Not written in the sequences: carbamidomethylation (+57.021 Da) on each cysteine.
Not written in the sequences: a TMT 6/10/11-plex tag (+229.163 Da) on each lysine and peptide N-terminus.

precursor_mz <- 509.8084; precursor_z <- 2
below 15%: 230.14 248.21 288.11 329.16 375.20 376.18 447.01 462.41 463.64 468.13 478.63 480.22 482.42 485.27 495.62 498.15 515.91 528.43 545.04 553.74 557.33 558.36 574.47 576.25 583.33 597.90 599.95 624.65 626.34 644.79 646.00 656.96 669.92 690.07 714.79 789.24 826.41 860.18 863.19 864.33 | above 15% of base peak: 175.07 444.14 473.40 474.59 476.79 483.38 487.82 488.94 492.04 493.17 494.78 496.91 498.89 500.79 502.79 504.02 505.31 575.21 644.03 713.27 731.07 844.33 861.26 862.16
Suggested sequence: VDTVSIR - 99%
Mods: only the fixed ones
Elemental formula: C41[13C]4H80N11[15N]O14
Precursor mass error: +0.1 ppm
Intensity explained: 31%
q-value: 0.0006
From protein: Peptide-N(4)-(N-acetyl-beta-glucosaminyl)asparagine amidase (Ngly1, Q9JI78)
Residues: 561-567
Neutral mass: 1017.602 Da
Fragment annotation:
175.07	y1
288.11	y2
329.16	b1
375.20	y3
444.14	b2
500.79	prec-H2O++
545.04	b3
557.33	y5-H2O
575.21	y5
576.25	y5 13C
626.34	b4-H2O
690.07	y6
713.27	b5-H2O
826.41	b6-H2O
844.33	b6

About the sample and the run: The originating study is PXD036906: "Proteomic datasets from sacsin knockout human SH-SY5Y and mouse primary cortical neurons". The sample was obtained from Mus musculus. Digestion of the proteins employed trypsin. The peptide ions were fragmented by CID. Expect fragment mass errors of up to 0.5 m/z.